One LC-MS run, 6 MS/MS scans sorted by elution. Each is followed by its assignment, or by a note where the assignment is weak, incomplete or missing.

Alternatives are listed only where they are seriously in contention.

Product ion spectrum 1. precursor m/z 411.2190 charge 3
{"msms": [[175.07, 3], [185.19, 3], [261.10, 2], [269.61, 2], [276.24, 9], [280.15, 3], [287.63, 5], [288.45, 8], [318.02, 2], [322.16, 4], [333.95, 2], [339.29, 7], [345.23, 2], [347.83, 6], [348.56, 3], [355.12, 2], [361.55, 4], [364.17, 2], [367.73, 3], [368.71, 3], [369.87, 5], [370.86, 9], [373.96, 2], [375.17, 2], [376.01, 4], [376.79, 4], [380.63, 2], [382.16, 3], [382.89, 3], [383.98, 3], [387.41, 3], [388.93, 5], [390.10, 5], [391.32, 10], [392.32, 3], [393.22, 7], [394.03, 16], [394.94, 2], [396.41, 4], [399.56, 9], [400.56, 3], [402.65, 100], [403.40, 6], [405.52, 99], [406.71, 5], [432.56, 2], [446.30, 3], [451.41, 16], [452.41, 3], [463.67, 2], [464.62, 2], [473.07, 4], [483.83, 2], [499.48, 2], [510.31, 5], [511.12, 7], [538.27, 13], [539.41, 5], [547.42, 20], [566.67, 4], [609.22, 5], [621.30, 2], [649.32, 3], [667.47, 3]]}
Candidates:
* VLHSQESYIR	secure
Calculated monoisotopic mass: 1230.6357 Da
Intensity explained: 36%
Peak labels: y_2 = 288.45, b_7++ = 391.32, p-H2O+++ = 405.52, y_3 = 451.41, y_3 iso1 = 452.41, y_4 = 538.27, y_4 iso1 = 539.41, b_5-H2O = 547.42, y_5 = 667.47

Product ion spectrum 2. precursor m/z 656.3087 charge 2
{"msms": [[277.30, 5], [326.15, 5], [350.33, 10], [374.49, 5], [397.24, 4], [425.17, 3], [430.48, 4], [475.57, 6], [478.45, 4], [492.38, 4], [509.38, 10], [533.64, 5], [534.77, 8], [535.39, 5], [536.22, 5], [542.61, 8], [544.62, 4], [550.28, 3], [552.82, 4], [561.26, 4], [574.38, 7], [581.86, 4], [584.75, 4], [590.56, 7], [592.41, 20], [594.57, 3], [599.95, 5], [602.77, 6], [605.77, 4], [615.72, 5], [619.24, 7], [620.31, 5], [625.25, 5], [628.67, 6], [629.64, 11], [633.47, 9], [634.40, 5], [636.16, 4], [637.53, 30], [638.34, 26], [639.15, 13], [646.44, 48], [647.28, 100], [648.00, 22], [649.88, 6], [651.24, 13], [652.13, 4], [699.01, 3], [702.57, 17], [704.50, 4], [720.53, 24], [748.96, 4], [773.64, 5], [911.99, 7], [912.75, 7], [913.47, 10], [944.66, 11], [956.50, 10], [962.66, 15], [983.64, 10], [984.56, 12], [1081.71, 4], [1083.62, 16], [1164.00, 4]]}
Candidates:
* EILHVQGGQC[+57.0215]GN	secure
Calculated monoisotopic mass: 1310.6037 Da
Intensity explained: 33%
Peak labels: y_3 = 350.33, y_4 = 478.45, b_5 or y_6 = 592.41, p-H2O++ = 647.28, b_6-H2O = 702.57, b_6 or y_7 = 720.53, b_9-H2O = 944.66, y_9 = 956.50, b_9 = 962.66

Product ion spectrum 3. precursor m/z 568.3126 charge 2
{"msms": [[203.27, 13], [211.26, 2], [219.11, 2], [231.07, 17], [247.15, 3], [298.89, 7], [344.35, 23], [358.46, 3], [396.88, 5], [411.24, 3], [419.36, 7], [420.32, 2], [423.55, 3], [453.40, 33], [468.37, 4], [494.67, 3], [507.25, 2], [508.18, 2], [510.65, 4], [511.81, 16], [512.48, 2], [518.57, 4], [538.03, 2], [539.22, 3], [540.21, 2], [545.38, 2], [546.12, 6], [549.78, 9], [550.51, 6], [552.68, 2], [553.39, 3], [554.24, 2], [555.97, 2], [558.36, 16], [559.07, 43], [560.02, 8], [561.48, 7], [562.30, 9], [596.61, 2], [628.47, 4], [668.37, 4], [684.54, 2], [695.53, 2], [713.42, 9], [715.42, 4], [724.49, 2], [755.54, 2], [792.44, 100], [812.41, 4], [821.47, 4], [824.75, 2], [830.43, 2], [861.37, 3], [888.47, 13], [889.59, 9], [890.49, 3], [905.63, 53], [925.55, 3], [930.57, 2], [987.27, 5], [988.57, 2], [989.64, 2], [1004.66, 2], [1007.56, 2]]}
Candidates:
* MVLPVGASSFK	secure
Calculated monoisotopic mass: 1134.6107 Da
Intensity explained: 60%
Peak labels: a_2 = 203.27, b_2 = 231.07, b_3 = 344.35, y_9++ = 453.40, y_4 = 468.37, y_5 = 539.22, p-H2O++ = 559.07, b_7 = 668.37, b_8 = 755.54, y_8 = 792.44, y_9-NH3 = 888.47, y_9-NH3 iso1 = 889.59, y_9 = 905.63, y_10 = 1004.66

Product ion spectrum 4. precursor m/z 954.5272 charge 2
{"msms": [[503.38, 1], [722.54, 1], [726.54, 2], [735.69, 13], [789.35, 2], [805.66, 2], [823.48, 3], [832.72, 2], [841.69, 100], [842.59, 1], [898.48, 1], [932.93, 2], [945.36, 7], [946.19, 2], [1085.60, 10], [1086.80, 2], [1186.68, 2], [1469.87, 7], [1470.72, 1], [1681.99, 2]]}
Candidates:
* LLPDPWTPESGLVTAALK	favoured
* LVPEPWTPESGLVTAALK	outside chance
The fragments do not clearly separate these candidates.
Peak labels, taking the likeliest candidate: y_5 = 503.38, b_6 = 722.54, y_14-H2O++ = 726.54, y_14++ = 735.69, b_7 = 823.48, y_16-H2O++ = 832.72, y_16++ = 841.69, y_11 = 1085.60, y_11 iso1 = 1086.80, y_12 = 1186.68, y_14 = 1469.87, y_14 iso1 = 1470.72

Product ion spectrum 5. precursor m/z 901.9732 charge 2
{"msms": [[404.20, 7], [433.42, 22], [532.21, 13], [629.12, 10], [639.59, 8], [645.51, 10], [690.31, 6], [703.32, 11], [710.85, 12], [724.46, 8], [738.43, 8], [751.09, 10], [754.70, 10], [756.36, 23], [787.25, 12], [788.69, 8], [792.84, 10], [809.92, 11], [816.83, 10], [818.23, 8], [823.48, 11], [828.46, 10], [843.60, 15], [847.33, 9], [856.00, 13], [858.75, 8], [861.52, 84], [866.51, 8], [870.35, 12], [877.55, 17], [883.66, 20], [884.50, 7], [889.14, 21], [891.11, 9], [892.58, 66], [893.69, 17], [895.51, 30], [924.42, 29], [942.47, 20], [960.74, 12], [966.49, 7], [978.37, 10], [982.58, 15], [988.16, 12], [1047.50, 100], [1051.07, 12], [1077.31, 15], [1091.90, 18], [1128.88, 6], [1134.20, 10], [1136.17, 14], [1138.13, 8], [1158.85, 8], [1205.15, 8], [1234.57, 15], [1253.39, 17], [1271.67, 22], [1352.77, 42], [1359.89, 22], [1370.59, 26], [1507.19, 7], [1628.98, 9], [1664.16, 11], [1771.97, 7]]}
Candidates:
* TIVDDLVSVDTLVEER	probable
Calculated monoisotopic mass: 1801.9309 Da
Intensity explained: 41%
Peak labels: y_4 = 532.21, b_7-H2O = 738.43, b_7 = 756.36, y_7 = 861.52, p-H2O++ = 892.58, b_9-H2O = 924.42, b_9 = 942.47, y_9 = 1047.50, b_12 = 1271.67, b_13-H2O = 1352.77, b_13 = 1370.59

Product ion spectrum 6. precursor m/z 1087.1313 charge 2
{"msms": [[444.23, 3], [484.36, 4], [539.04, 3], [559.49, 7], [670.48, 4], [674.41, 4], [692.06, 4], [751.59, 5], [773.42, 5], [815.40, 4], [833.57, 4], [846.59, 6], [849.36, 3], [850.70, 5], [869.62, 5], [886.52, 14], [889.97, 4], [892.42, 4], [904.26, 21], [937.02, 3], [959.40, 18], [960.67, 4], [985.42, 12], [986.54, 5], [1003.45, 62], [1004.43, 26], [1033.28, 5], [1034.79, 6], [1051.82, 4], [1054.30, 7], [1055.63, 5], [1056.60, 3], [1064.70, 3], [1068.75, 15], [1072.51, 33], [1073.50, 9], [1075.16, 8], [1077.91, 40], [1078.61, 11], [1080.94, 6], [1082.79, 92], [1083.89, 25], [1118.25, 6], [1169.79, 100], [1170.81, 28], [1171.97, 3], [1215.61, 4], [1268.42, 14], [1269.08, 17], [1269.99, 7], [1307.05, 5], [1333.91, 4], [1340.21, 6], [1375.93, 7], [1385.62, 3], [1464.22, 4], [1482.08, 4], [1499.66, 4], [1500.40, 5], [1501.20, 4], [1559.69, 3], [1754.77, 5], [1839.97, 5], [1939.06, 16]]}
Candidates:
* DALLSLGYAVSPVVLDLLVSK picked at isotope +1	secure
Calculated monoisotopic mass: 2171.2453 Da
Intensity explained: 71%
Peak labels: y_5 = 559.49, y_6 = 674.41, b_8-H2O = 815.40, b_8 = 833.57, y_8-NH3 = 869.62, y_8 = 886.52, b_9 = 904.26, y_18++ = 937.02, y_9 or b_10-H2O = 985.42, b_10 = 1003.45, b_10 iso1 = 1004.43, y_10-H2O = 1064.70, b_11-H2O = 1072.51, b_11-H2O iso1 = 1073.50, p-H2O++ = 1077.91, p-NH3++ = 1078.61, y_10 = 1082.79, y_10 iso1 = 1083.89, y_11 = 1169.79, y_11 iso1 = 1170.81, b_13-H2O or y_12 = 1268.42, b_14 = 1385.62, y_15 = 1559.69, b_18 = 1839.97, b_19 = 1939.06

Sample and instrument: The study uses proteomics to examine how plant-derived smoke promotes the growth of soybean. Experimental condition: organism: Glycine max (soybean). The proteins had been digested by trypsin. The mass spectrometer was LTQ Orbitrap. Fragment m/z values are accurate only to about 0.5.